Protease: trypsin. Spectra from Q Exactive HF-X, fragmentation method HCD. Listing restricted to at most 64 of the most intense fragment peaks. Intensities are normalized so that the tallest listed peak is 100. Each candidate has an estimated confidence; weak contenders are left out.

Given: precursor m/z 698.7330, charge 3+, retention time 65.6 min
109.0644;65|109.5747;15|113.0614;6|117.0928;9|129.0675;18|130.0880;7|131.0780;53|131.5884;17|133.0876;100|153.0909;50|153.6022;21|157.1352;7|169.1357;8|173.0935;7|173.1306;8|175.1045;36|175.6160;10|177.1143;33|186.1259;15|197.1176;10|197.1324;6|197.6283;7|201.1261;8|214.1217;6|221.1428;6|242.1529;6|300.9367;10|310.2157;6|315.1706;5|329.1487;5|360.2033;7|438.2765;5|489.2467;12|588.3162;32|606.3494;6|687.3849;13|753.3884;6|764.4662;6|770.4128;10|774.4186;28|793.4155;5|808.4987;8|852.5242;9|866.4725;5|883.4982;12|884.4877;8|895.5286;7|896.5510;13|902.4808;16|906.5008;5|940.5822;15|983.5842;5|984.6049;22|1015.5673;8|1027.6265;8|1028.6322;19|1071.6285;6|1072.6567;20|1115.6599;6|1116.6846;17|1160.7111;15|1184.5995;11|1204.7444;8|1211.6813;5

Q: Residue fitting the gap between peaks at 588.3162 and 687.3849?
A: A gap of 99.0687 fits valine (V), residue mass 99.0684.

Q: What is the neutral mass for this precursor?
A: The neutral mass is 2093.177 Da, from (m/z − 1.00728) × 3.

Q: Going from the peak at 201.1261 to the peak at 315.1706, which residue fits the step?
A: Between the peaks lies a gap of 114.0445, matching asparagine (N), for which the residue mass is 114.0429.

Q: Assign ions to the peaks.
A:
173.13	a2
201.13	b2
315.17	b3
360.20	y3
489.25	y4
588.32	y5
606.35	y11^2
687.38	y6
753.39	b7-NH3
770.41	b7
774.42	y7
866.47	b8-NH3
883.50	b8
902.48	y8
1015.57	y9
1211.68	y11

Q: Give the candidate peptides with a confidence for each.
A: ISNIQDVLPVLQSVVEQGR (0.99)
Probably mixed in: NVDYLIEYGSPK, 2+, precursor 699.36. Ions: b2 214.12, b3 329.15, y7 793.42, y8 906.50, y10 1184.60